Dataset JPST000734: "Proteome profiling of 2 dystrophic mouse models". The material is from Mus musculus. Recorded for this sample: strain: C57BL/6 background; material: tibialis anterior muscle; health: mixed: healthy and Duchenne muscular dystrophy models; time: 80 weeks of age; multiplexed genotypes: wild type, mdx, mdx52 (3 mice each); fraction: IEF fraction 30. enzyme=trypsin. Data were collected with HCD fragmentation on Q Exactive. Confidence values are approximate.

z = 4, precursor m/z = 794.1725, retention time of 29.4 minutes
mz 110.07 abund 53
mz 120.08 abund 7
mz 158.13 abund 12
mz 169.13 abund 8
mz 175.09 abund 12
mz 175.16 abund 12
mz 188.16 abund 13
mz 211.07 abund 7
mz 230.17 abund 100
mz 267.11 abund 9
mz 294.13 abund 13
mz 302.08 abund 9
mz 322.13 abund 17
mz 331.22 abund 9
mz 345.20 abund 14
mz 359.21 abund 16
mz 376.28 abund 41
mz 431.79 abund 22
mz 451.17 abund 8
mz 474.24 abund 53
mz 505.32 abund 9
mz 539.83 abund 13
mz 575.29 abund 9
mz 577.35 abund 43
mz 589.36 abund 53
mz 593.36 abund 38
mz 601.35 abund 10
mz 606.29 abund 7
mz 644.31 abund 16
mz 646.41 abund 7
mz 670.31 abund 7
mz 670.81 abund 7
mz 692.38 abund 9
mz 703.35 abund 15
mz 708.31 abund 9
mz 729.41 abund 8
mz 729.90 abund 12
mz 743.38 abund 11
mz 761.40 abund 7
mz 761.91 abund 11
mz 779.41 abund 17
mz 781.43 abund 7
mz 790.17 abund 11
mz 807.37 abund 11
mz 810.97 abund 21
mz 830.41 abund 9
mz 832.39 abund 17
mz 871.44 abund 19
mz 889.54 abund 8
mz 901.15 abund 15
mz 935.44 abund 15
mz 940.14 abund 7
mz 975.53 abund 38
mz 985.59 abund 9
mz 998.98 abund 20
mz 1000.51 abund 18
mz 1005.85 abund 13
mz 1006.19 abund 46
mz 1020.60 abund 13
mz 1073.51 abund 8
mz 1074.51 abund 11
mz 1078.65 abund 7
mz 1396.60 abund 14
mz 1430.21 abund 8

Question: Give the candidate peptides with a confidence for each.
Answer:
- [TMT6plex]-EDTQETSFNDK[TMT6plex]QDVSEK[TMT6plex]EK[TMT6plex] (99%)

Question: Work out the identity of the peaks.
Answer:
ion	m/z
imm. F	120.08
intact tag	230.17
a1	331.22
b1	359.21
y1	376.28
y3++	431.79
b2	474.24
y2	505.32
y5++	539.83
b3	575.29
y6++	589.36
y9+++	593.36
DK[TMT6plex]Q internal	601.35
b4	703.35
y14+++	781.43
b5	832.39
y9++	889.54
b13++	998.98
y5	1078.65
b10	1396.60

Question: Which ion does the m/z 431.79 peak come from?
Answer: m/z 431.79 represents y3++, namely the last 3 residues (KEK), charge 2+.

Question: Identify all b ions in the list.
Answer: b1, b2, b3, b4, b5, b10 and b13.

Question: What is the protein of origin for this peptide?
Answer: Neutrophilic granule protein (Ngp, O08692), residues 122 to 140.

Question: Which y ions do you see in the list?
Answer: y1, y2, y3, y5, y6, y9 and y14.